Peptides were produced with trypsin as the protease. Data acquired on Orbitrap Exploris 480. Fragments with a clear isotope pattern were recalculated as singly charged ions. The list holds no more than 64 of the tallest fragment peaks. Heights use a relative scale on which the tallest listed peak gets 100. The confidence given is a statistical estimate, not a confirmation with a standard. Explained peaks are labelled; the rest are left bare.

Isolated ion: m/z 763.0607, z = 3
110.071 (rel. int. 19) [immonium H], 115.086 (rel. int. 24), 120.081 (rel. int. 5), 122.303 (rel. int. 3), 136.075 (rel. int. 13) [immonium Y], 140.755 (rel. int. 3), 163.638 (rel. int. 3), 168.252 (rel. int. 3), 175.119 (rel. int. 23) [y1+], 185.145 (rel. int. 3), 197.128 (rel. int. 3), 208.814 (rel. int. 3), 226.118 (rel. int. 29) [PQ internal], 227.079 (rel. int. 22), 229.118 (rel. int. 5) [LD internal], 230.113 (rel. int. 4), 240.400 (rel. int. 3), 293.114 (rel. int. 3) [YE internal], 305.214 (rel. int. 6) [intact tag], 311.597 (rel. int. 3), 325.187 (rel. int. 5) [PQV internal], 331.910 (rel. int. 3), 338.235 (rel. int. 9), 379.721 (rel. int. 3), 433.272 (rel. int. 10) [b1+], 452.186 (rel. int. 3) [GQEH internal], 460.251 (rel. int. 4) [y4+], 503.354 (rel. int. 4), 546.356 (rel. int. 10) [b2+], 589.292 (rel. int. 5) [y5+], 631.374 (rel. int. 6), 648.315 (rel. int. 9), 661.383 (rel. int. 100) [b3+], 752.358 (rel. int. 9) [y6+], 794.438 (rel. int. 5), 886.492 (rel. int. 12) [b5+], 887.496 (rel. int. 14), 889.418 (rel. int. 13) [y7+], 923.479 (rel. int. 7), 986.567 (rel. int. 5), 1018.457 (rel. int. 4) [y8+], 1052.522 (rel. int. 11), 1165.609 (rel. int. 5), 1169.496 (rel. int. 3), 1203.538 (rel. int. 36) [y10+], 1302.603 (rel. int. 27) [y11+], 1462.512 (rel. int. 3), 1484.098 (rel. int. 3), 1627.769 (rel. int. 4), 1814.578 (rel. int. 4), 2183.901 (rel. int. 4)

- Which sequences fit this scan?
  (tmtpro)-QLDPQVVGQEHYEVADR [99%]